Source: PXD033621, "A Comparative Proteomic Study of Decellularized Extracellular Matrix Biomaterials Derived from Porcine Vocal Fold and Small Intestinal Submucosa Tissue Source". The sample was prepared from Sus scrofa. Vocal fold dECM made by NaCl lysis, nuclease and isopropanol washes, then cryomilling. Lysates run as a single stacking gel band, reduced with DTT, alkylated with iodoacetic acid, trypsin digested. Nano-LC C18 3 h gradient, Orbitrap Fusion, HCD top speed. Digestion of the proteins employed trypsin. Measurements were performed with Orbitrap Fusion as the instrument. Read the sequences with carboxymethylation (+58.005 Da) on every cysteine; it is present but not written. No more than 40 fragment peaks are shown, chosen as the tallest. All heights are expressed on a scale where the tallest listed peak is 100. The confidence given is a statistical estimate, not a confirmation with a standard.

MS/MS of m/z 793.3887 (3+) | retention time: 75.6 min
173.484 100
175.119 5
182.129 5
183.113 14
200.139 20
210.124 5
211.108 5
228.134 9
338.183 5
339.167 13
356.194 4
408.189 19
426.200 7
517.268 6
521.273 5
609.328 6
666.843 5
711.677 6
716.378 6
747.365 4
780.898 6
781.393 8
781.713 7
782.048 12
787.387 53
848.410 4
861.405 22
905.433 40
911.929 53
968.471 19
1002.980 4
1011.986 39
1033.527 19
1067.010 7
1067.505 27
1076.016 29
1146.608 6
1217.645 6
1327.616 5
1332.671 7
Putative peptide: QVQSLTCEVDALKGTNESLER (confident)
Modifications: only the fixed ones | Molecular formula: C97H164N28O39S | Calculated mass: 2377.1431 Da | Intensity explained: 73% | Bonds covered: 15 of 20 | Order not shown by the fragments: Q1-V2, N16-E20
Peak identities: 787.387 is p-18^3+; 911.929 is y16^2+; 905.433 is y8; 1011.986 is y18^2+; 1076.016 is y19^2+; 1067.505 is y19-17^2+; 861.405 is y15^2+; 200.139 is a2; 968.471 is y17^2+; 1033.527 is y9; 339.167 is b3-17; 228.134 is b2; 781.393 is y14^2+ 13C; 426.200 is b4-17; 1067.010 is y19-18^2+; 1332.671 is y12; 1217.645 is y11; 517.268 is y9^2+; 609.328 is y11^2+; 780.898 is y14^2+; 716.378 is y13^2+; 1146.608 is y10; 210.124 is b2-18; 211.108 is b2-17; 666.843 is y12^2+; 338.183 is b3-18; 1327.616 is b12-18; 175.119 is y1; 356.194 is b3; 747.365 is y6; 848.410 is y7; 1002.980 is y18-18^2+